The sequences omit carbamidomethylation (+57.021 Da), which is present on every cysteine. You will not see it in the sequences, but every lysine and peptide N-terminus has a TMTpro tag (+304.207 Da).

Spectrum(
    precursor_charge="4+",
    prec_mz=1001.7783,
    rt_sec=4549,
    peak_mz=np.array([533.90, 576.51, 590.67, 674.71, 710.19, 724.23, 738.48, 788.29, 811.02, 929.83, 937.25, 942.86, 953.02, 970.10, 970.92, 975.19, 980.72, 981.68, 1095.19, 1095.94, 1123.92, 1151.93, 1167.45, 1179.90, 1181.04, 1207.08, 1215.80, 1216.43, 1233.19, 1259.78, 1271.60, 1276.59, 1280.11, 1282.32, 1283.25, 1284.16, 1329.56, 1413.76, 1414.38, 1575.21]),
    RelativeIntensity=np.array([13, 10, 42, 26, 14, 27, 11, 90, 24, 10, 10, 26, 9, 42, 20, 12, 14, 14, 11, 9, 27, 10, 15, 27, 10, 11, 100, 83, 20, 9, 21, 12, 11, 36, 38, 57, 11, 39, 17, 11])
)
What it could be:
1) ERGPPQPLPAVQPSGPINMEETRPEGSYFSK: 90%
Formula: C165[13C]14H281N43[15N]4O54S | Calculated mass: 4003.0759 Da | Share of listed intensity explained: 51% | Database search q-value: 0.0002 | Source protein: PALM2-AKAP2 fusion protein (PALM2AKAP2, Q9Y2D5) | Neutral mass: 4003.084 Da
Peak annotations: y10++ (738.48), y16++ (1095.19), y17++ (1123.92), y18++ (1167.45), y19++ (1215.80), y19+++ (811.02), y20++ (1280.11), y21++ (1329.56), y23+++ (942.86), b7++ (533.90), b8 (1179.90), b10++ (674.71), b11++ (724.23), b12 (1575.21), b12++ (788.29), b23+++ (929.83), b9-NH3 (1259.78), a8 (1151.93), b2 or b8++ (590.67), b8 isotope (1181.04)

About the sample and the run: Organism(s): Homo sapiens. Conditions of this sample: strain: Ramos; material: cells. The digest was prepared with trypsin. These are CID spectra. Expect fragment mass errors of up to 0.5 m/z.